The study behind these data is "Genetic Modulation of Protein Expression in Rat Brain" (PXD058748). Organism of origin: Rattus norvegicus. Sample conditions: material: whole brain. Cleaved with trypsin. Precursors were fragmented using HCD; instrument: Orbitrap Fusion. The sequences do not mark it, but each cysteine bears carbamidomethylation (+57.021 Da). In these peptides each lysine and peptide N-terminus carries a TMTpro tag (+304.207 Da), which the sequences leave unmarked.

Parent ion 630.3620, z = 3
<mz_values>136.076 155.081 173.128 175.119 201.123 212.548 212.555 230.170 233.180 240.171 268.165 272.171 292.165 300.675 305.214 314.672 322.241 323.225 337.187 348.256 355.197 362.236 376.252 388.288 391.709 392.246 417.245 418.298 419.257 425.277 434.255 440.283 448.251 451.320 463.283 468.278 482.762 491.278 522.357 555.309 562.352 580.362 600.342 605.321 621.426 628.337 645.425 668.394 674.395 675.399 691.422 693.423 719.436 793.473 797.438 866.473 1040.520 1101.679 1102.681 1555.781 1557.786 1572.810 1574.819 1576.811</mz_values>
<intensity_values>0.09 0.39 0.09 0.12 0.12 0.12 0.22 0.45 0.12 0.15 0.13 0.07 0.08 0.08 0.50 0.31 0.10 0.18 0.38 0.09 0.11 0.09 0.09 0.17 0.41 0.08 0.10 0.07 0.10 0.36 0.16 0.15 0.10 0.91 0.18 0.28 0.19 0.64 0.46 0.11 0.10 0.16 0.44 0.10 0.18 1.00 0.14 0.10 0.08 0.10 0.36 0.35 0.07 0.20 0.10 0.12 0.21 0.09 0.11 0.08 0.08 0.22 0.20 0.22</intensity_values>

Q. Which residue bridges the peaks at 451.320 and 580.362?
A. Taking the difference yields 129.042, in agreement with glutamate (E), residue mass 129.043.

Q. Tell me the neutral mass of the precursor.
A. 1888.064 Da, which is the difference m/z − 1.00728 multiplied by 3.

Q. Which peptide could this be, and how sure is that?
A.
1. YSLEQDIREK | near certain

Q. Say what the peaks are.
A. 136.076 (Imm-Y), 305.214 (cleaved tag), 425.277 (y4++), 440.283 (a1), 451.320 (y1), 468.278 (b1), 555.309 (b2), 562.352 (y2-H2O), 580.362 (y2), 668.394 (b3), 719.436 (y3-NH3), 797.438 (b4), 1040.520 (b6)